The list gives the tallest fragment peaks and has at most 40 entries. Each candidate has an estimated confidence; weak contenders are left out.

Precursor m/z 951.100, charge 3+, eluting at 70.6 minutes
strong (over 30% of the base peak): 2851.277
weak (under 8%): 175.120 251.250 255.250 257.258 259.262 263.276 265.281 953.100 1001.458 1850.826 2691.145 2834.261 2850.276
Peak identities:
175.120  y1 +R
1001.458  y9
1850.826  b12
2851.277  precursor
Candidate sequences:
- (tmtpro)-LC(cam)RPC(cam)QC(cam)NDNIDPNAVGNC(cam)NR	weak, 60%
Observed mass: 2850.278 Da

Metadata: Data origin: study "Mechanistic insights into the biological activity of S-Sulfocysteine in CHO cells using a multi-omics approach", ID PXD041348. The sample material stems from Cricetulus griseus. Sample conditions: run type: fraction series; strain: CHO-K1 GS; material: cells; extract: tryptic peptides, high pH reversed-phase fraction; fraction: fraction 2. Digestion was done with trypsin. These spectra were measured on timsTOF Pro.